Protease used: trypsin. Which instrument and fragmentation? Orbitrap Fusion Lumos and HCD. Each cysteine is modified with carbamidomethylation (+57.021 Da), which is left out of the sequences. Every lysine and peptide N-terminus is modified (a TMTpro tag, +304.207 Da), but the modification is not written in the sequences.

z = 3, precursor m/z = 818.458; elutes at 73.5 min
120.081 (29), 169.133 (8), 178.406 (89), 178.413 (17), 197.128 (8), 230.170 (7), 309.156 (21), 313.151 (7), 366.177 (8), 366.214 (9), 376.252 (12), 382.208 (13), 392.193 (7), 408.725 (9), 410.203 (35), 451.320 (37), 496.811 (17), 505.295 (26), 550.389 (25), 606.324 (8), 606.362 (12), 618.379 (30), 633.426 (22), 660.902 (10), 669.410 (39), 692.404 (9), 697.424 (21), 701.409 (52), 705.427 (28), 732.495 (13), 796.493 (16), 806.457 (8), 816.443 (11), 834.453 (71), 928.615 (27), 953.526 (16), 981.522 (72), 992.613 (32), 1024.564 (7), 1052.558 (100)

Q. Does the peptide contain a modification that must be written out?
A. Yes. To be listed: oxidation on M15.

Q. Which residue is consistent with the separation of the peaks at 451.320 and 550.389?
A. The separation is 99.069, consistent with valine (V) at residue mass 99.068.

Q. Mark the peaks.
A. 120.08: imm. F; 169.13: int PV-CO; 197.13: int PV; 309.16: int PPN; 313.15: int PNT; 376.25: b1; 410.20: int PPNT; 451.32: y1; 496.81: y6²⁺; 505.30: b2; 550.39: y2; 606.32: int PPNTPV; 618.38: b3; 633.43: y3-CH4SO; 669.41: y10-CH4SO²⁺; 692.40: y10-H2O²⁺; 697.42: y3; 701.41: y10²⁺; 732.50: y4-CH4SO; 796.49: y4; 806.46: a5; 816.44: b5-H2O; 834.45: b5; 928.62: y6-CH4SO; 953.53: a6; 981.52: b6; 992.61: y6; 1024.56: a7; 1052.56: b7

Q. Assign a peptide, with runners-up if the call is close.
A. AEISEFAPPNTPVVM(ox)VK [secure]

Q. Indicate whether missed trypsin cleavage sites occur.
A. There are none.

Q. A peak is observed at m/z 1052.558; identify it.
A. The ion observed at m/z 1052.558 is b7. It represents the first 7 residues (AEISEFA), charge 1+.

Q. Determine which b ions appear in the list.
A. b1, b2, b3, b5, b6 and b7.

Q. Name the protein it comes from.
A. Protocadherin Fat 1 (FAT1, Q14517), residues 374 to 390.